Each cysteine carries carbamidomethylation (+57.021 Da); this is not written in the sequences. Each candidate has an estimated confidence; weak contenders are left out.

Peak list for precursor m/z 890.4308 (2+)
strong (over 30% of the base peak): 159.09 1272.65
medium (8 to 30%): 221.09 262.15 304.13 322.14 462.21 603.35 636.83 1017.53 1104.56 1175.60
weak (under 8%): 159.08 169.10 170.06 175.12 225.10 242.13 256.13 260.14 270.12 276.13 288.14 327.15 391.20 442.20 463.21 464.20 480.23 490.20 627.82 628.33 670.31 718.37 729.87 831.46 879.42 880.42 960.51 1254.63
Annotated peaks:
175.12: y1
262.15: y2
391.20: y3
603.35: y5
718.37: y6
831.46: y7
960.51: y8
1017.53: y9
1104.56: y10
1175.60: y11
1272.65: y12
636.83: y12^2+
729.87: y13^2+
221.09: b2
322.14: b3
1254.63: y12-H2O
627.82: y12-H2O^2+
304.13: b3-H2O
169.10: PA internal
260.14: TW-CO internal
270.12: TW-H2O internal
288.14: TW internal
442.20: PASGE internal
159.09: Imm-W
Candidates: {"YGTWPASGEIDLVESR": "99%"}
PTMs: none
Calculated monoisotopic mass: 1778.8475 Da
Precursor mass error: -0.3 ppm
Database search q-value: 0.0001
Protein: Beta-1,3-glucanase (100307005, C8C9T4)
Order not fixed by the main ion series: Y1-G2, L12-V13

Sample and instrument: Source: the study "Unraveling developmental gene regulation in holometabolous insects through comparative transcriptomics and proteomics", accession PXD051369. Organism: Bombyx mori. Sample conditions: material: whole animal; time: pupa, day 3 post-pupation; stage: pupa. Enzyme: trypsin. For these measurements the instrument was Orbitrap Exploris 480 and fragmentation was done by HCD.